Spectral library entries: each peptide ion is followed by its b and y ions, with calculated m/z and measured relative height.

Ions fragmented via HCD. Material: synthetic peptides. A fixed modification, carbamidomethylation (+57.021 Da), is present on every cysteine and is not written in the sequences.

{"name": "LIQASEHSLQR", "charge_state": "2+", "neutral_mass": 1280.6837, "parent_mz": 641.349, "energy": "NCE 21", "data": [[175.119, 80, "y1"], [227.175, 140, "b2"], [303.178, 50, "y2"], [355.234, 210, "b3"], [416.262, 40, "y3"], [426.271, 90, "b4"], [464.236, 40, "y8²⁺"], [503.294, 110, "y4"], [528.265, 999, "y9²⁺"], [584.807, 150, "y10²⁺"], [640.353, 250, "y5"], [769.395, 120, "y6"], [779.405, 120, "b7"], [856.427, 270, "y7"], [866.437, 30, "b8"], [927.464, 310, "y8"], [979.521, 50, "b9"], [1055.523, 270, "y9"], [1107.579, 60, "b10"]]}

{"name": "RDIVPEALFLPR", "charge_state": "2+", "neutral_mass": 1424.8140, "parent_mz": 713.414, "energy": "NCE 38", "data": [[175.119, 370, "y1"], [272.135, 450, "b2"], [272.172, 400, "y2"], [355.695, 50, "b6²⁺"], [385.219, 60, "b3"], [391.214, 160, "b7²⁺"], [447.756, 50, "b8²⁺"], [471.774, 40, "y8²⁺"], [484.288, 190, "b4"], [521.290, 10, "b9²⁺"], [532.324, 70, "y4"], [581.341, 10, "b5"], [645.408, 50, "y5"], [710.383, 310, "b6"], [716.445, 410, "y6"], [781.420, 519, "b7"], [845.488, 60, "y7"], [894.504, 529, "b8"], [942.541, 999, "y8"], [1041.573, 649, "b9"], [1154.693, 549, "y10"], [1251.710, 50, "b11"], [1269.720, 300, "y11"]]}

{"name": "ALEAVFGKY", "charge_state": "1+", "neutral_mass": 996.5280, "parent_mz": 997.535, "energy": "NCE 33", "data": [[185.128, 260, "b2"], [310.176, 250, "y2"], [314.171, 529, "b3"], [367.198, 210, "y3"], [385.208, 999, "b4"], [484.277, 310, "b5"], [514.266, 470, "y4"], [613.334, 100, "y5"], [684.372, 110, "y6"]]}

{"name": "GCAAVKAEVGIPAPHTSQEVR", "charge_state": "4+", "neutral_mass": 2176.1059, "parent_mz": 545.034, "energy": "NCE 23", "data": [[218.059, 180, "b2"], [274.187, 30, "y2"], [289.096, 60, "b3"], [360.134, 20, "b4"], [374.528, 170, "y10³⁺"], [394.192, 10, "b8²⁺"], [443.726, 10, "b9²⁺"], [459.202, 30, "b5"], [472.237, 40, "b10²⁺"], [477.244, 220, "y8²⁺"], [512.762, 20, "y9²⁺"], [528.779, 40, "b11²⁺"], [531.289, 40, "y4"], [561.289, 999, "y10²⁺"], [573.644, 50, "y16³⁺"], [606.667, 80, "y17³⁺"], [617.831, 40, "y11²⁺"], [618.321, 30, "y5"], [630.346, 290, "y18³⁺"], [646.341, 160, "y12²⁺"], [654.025, 889, "y19³⁺"], [695.875, 60, "y13²⁺"], [719.368, 20, "y6"], [760.397, 20, "y14²⁺"], [787.377, 40, "b8"], [795.915, 30, "y15²⁺"], [886.445, 10, "b9"], [943.467, 170, "b10"], [953.480, 20, "y8"], [1056.551, 30, "b11"], [1121.570, 10, "y10"]]}

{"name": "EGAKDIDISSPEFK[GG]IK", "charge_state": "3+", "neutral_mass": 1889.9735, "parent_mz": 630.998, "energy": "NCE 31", "data": [[147.113, 70, "y1"], [187.071, 20, "b2"], [260.197, 40, "y2"], [438.253, 999, "y6²⁺"], [481.769, 140, "y7²⁺"], [501.230, 50, "b5"], [502.335, 130, "y3"], [614.314, 80, "b6"], [649.403, 360, "y4"], [729.341, 549, "b7"], [778.446, 260, "y5"], [816.399, 60, "b14²⁺"], [842.425, 180, "b8"], [875.499, 989, "y6"], [929.457, 80, "b9"], [962.531, 220, "y7"], [1016.490, 90, "b10"], [1049.563, 180, "y8"]]}